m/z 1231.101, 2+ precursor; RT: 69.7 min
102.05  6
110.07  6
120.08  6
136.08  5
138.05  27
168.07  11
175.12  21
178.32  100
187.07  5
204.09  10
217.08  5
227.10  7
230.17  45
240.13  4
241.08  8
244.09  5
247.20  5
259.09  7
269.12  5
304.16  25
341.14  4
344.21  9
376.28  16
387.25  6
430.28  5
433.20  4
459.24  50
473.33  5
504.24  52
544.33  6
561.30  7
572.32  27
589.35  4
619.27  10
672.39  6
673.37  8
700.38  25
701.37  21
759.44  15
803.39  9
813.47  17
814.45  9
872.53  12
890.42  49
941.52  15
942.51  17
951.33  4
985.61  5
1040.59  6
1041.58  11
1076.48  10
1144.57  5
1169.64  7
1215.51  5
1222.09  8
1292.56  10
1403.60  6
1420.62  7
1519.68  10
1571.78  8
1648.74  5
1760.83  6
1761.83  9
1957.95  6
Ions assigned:
504.24	y4
459.24	b2
890.42	y8
230.17	cleaved tag
572.32	b3
700.38	b4
304.16	y2
175.12	y1
942.51	b6
813.47	b5
1041.58	b7
619.27	y5
1519.68	y14
1076.48	y10
1292.56	y12
344.21	b1
803.39	y7
1761.83	y16
241.08	internal EE-H2O
1222.09	precursor-H2O^2+
1571.78	b12
1420.62	y13
259.09	internal EE
1169.64	b8
672.39	a4
1957.95	b16
544.33	a3
1403.60	y13-NH3
102.05	E immonium
1648.74	y15
187.07	internal AD
217.08	internal SE
433.20	y3
Best candidate: [TMT6plex]-NDLQLQ[Deamidated]VQSEADSLADAEER
Assignment confidence: probable, 85%
Not ruled out: [TMT6plex]-NDLQLQVQSEADSLADAEER isolated at M+1 [outside chance, 10%]
The extra dalton could be deamidation or an isotope peak.
Formula: C98[13C]4H166N27[15N]O42
Bonds covered: 16 of 19

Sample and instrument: The sample was prepared from Mus musculus. Sample conditions: strain: C57BL/6J; material: quadriceps muscle; extract: TiO2 phosphopeptide enrichment (acetyl-lysine flow-through); sex: female; mixed groups: young, aged, aged + Corylin, pooled reference. Protein digestion was performed with trypsin. MS instrument: Orbitrap Fusion Lumos.